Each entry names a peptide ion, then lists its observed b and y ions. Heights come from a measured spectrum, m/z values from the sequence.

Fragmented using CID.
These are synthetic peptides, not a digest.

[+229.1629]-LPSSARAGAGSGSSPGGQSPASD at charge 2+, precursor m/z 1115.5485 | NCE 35
* m/z: 343.254 Int.: 16 (b1)
* m/z: 389.167 Int.: 10 (y4)
* m/z: 476.199 Int.: 5 (y5)
* m/z: 527.339 Int.: 5 (b3)
* m/z: 604.257 Int.: 5 (y6)
* m/z: 614.371 Int.: 4 (b4)
* m/z: 621.344 Int.: 2 (b12 2+)
* m/z: 685.408 Int.: 3 (b5)
* m/z: 708.376 Int.: 2 (b14 2+)
* m/z: 756.902 Int.: 1 (b15 2+)
* m/z: 773.348 Int.: 2 (y18 2+)
* m/z: 813.924 Int.: 10 (b17 2+)
* m/z: 815.353 Int.: 54 (y9)
* m/z: 841.509 Int.: 13 (b6)
* m/z: 852.383 Int.: 4 (y20 2+)
* m/z: 877.953 Int.: 53 (b18 2+)
* m/z: 895.899 Int.: 11 (y21 2+)
* m/z: 902.385 Int.: 12 (y10)
* m/z: 912.546 Int.: 51 (b7)
* m/z: 921.469 Int.: 100 (b19 2+)
* m/z: 944.425 Int.: 9 (y22 2+)
* m/z: 969.568 Int.: 18 (b8)
* m/z: 969.995 Int.: 3 (b20 2+)
* m/z: 989.417 Int.: 1 (y11)
* m/z: 1005.514 Int.: 39 (b21 2+)
* m/z: 1040.605 Int.: 27 (b9)
* m/z: 1046.438 Int.: 7 (y12)
* m/z: 1049.030 Int.: 73 (b22 2+)
* m/z: 1097.626 Int.: 87 (b10)
* m/z: 1133.471 Int.: 2 (y13)
* m/z: 1184.658 Int.: 8 (b11)
* m/z: 1190.492 Int.: 16 (y14)
* m/z: 1241.680 Int.: 4 (b12)
* m/z: 1261.529 Int.: 3 (y15)
* m/z: 1318.551 Int.: 6 (y16)
* m/z: 1328.712 Int.: 17 (b13)
* m/z: 1389.588 Int.: 1 (y17)
* m/z: 1415.744 Int.: 49 (b14)
* m/z: 1569.818 Int.: 6 (b16)
* m/z: 1616.726 Int.: 2 (y19)
* m/z: 1626.840 Int.: 4 (b17)
* m/z: 1754.898 Int.: 6 (b18)
* m/z: 1790.790 Int.: 1 (y21)
* m/z: 1841.930 Int.: 8 (b19)
* m/z: 1887.843 Int.: 76 (y22)

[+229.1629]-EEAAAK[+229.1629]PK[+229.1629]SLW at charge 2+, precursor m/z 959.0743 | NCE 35
* m/z: 359.213 Int.: 7 (b1)
* m/z: 488.255 Int.: 17 (b2)
* m/z: 529.816 Int.: 4 (b6 2+)
* m/z: 559.292 Int.: 14 (b3)
* m/z: 608.895 Int.: 3 (y6 2+)
* m/z: 630.330 Int.: 21 (b4)
* m/z: 644.413 Int.: 5 (y7 2+)
* m/z: 679.932 Int.: 5 (y8 2+)
* m/z: 701.367 Int.: 21 (b5)
* m/z: 715.450 Int.: 17 (y9 2+)
* m/z: 756.971 Int.: 25 (b8 2+)
* m/z: 762.471 Int.: 3 (y4)
* m/z: 779.971 Int.: 23 (y10 2+)
* m/z: 800.487 Int.: 26 (b9 2+)
* m/z: 857.029 Int.: 66 (b10 2+)
* m/z: 859.524 Int.: 100 (y5)
* m/z: 1058.625 Int.: 67 (b6)
* m/z: 1216.782 Int.: 20 (y6)
* m/z: 1287.819 Int.: 14 (y7)
* m/z: 1358.856 Int.: 13 (y8)
* m/z: 1429.893 Int.: 12 (y9)
* m/z: 1558.936 Int.: 7 (y10)

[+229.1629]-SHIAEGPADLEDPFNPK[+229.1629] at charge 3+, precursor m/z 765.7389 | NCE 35
* m/z: 284.176 Int.: 1 (b3 2+)
* m/z: 376.276 Int.: 9 (y1)
* m/z: 412.727 Int.: 2 (b6 2+)
* m/z: 416.250 Int.: 28 (y5 2+)
* m/z: 454.261 Int.: 5 (b2)
* m/z: 461.253 Int.: 3 (b7 2+)
* m/z: 473.328 Int.: 100 (y2)
* m/z: 496.772 Int.: 5 (b8 2+)
* m/z: 538.285 Int.: 1 (y7 2+)
* m/z: 554.285 Int.: 49 (b9 2+)
* m/z: 567.345 Int.: 10 (b3)
* m/z: 587.371 Int.: 20 (y3)
* m/z: 594.827 Int.: 2 (y8 2+)
* m/z: 610.827 Int.: 15 (b10 2+)
* m/z: 638.382 Int.: 10 (b4)
* m/z: 652.340 Int.: 2 (y9 2+)
* m/z: 675.349 Int.: 37 (b11 2+)
* m/z: 732.862 Int.: 89 (b12 2+)
* m/z: 734.440 Int.: 12 (y4)
* m/z: 736.385 Int.: 7 (y11 2+)
* m/z: 781.388 Int.: 7 (b13 2+)
* m/z: 824.446 Int.: 6 (b6)
* m/z: 829.417 Int.: 3 (y13 2+)
* m/z: 831.493 Int.: 65 (y5)
* m/z: 854.923 Int.: 25 (b14 2+)
* m/z: 864.936 Int.: 3 (y14 2+)
* m/z: 911.944 Int.: 48 (b15 2+)
* m/z: 921.499 Int.: 1 (b7)
* m/z: 946.520 Int.: 26 (y6)
* m/z: 960.470 Int.: 3 (b16 2+)
* m/z: 992.536 Int.: 3 (b8)
* m/z: 1075.562 Int.: 13 (y7)
* m/z: 1107.563 Int.: 4 (b9)
* m/z: 1188.646 Int.: 5 (y8)
* m/z: 1220.647 Int.: 2 (b10)
* m/z: 1303.673 Int.: 2 (y9)
* m/z: 1349.690 Int.: 7 (b11)
* m/z: 1374.710 Int.: 1 (y10)
* m/z: 1464.717 Int.: 18 (b12)

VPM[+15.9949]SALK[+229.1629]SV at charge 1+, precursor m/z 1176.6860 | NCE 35
* m/z: 431.196 Int.: 3 (b4)
* m/z: 562.376 Int.: 21 (y3)
* m/z: 615.317 Int.: 4 (b6)
* m/z: 746.497 Int.: 7 (y5)
* m/z: 972.575 Int.: 100 (b7)
* m/z: 1059.607 Int.: 50 (b8)
* m/z: 1077.618 Int.: 17 (y8)

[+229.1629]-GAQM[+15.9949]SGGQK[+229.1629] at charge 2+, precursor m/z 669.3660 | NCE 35
* m/z: 287.192 Int.: 20 (b1)
* m/z: 358.229 Int.: 50 (b2)
* m/z: 376.276 Int.: 90 (y1)
* m/z: 486.287 Int.: 100 (b3)
* m/z: 504.334 Int.: 20 (y2)
* m/z: 526.274 Int.: 10 (y8 2+)
* m/z: 561.356 Int.: 50 (y3)
* m/z: 618.377 Int.: 90 (y4)
* m/z: 633.323 Int.: 40 (b4)
* m/z: 705.409 Int.: 100 (y5)
* m/z: 720.355 Int.: 20 (b5)
* m/z: 777.376 Int.: 20 (b6)
* m/z: 834.398 Int.: 10 (b7)
* m/z: 852.445 Int.: 50 (y6)
* m/z: 962.456 Int.: 60 (b8)
* m/z: 980.503 Int.: 50 (y7)
* m/z: 1051.540 Int.: 20 (y8)

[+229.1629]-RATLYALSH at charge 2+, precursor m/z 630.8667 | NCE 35
* m/z: 243.109 Int.: 20 (y2)
* m/z: 356.193 Int.: 6 (y3)
* m/z: 386.271 Int.: 4 (b1)
* m/z: 417.755 Int.: 3 (b5 2+)
* m/z: 427.230 Int.: 8 (y4)
* m/z: 438.235 Int.: 2 (y8 2+)
* m/z: 453.274 Int.: 20 (b6 2+)
* m/z: 457.308 Int.: 6 (b2)
* m/z: 509.816 Int.: 57 (b7 2+)
* m/z: 553.332 Int.: 100 (b8 2+)
* m/z: 558.356 Int.: 25 (b3)
* m/z: 590.293 Int.: 13 (y5)
* m/z: 671.440 Int.: 11 (b4)
* m/z: 703.377 Int.: 10 (y6)
* m/z: 804.425 Int.: 3 (y7)
* m/z: 834.503 Int.: 14 (b5)
* m/z: 875.462 Int.: 5 (y8)
* m/z: 905.541 Int.: 26 (b6)
* m/z: 1018.625 Int.: 56 (b7)
* m/z: 1105.657 Int.: 72 (b8)

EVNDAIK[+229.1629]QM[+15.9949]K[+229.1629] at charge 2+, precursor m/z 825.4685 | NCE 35
* m/z: 376.276 Int.: 4 (y1)
* m/z: 523.311 Int.: 5 (y2)
* m/z: 529.225 Int.: 5 (b5)
* m/z: 561.359 Int.: 3 (y5 2+)
* m/z: 596.878 Int.: 100 (y6 2+)
* m/z: 637.834 Int.: 3 (b9 2+)
* m/z: 651.370 Int.: 7 (y3)
* m/z: 654.391 Int.: 6 (y7 2+)
* m/z: 711.413 Int.: 10 (y8 2+)
* m/z: 760.947 Int.: 15 (y9 2+)
* m/z: 999.567 Int.: 10 (b7)
* m/z: 1008.628 Int.: 8 (y4)
* m/z: 1121.712 Int.: 1 (y5)
* m/z: 1127.626 Int.: 7 (b8)
* m/z: 1192.749 Int.: 1 (y6)
* m/z: 1274.661 Int.: 4 (b9)
* m/z: 1421.819 Int.: 2 (y8)

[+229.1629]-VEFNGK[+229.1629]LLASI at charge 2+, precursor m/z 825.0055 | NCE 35
* m/z: 329.239 Int.: 8 (b1)
* m/z: 458.281 Int.: 19 (b2)
* m/z: 567.340 Int.: 24 (b6 2+)
* m/z: 596.369 Int.: 1 (y9 2+)
* m/z: 605.350 Int.: 6 (b3)
* m/z: 623.882 Int.: 36 (b7 2+)
* m/z: 680.424 Int.: 100 (b8 2+)
* m/z: 715.942 Int.: 79 (b9 2+)
* m/z: 719.393 Int.: 7 (b4)
* m/z: 759.458 Int.: 92 (b10 2+)
* m/z: 776.414 Int.: 8 (b5)
* m/z: 873.597 Int.: 3 (y6)
* m/z: 930.619 Int.: 8 (y7)
* m/z: 1044.661 Int.: 6 (y8)
* m/z: 1133.672 Int.: 2 (b6)
* m/z: 1191.730 Int.: 20 (y9)
* m/z: 1246.756 Int.: 1 (b7)
* m/z: 1320.772 Int.: 12 (y10)
* m/z: 1359.840 Int.: 2 (b8)

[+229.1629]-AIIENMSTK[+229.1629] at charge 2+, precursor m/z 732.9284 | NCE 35
* m/z: 301.207 Int.: 69 (b1)
* m/z: 376.276 Int.: 87 (y1)
* m/z: 414.291 Int.: 86 (b2)
* m/z: 477.323 Int.: 28 (y2)
* m/z: 526.286 Int.: 3 (y7 2+)
* m/z: 527.375 Int.: 56 (b3)
* m/z: 564.355 Int.: 58 (y3)
* m/z: 656.418 Int.: 88 (b4)
* m/z: 695.396 Int.: 45 (y4)
* m/z: 770.461 Int.: 44 (b5)
* m/z: 809.439 Int.: 72 (y5)
* m/z: 901.501 Int.: 41 (b6)
* m/z: 938.481 Int.: 93 (y6)
* m/z: 988.534 Int.: 30 (b7)
* m/z: 1051.566 Int.: 100 (y7)
* m/z: 1089.581 Int.: 50 (b8)
* m/z: 1164.650 Int.: 52 (y8)

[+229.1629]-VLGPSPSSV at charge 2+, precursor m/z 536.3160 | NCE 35
* m/z: 205.118 Int.: 5 (y2)
* m/z: 292.150 Int.: 24 (y3)
* m/z: 329.239 Int.: 16 (b1)
* m/z: 389.203 Int.: 70 (y4)
* m/z: 442.323 Int.: 27 (b2)
* m/z: 476.235 Int.: 2 (y5)
* m/z: 499.344 Int.: 7 (b3)
* m/z: 573.288 Int.: 3 (y6)
* m/z: 630.309 Int.: 22 (y7)
* m/z: 683.429 Int.: 100 (b5)
* m/z: 743.393 Int.: 18 (y8)
* m/z: 867.514 Int.: 13 (b7)
* m/z: 954.546 Int.: 3 (b8)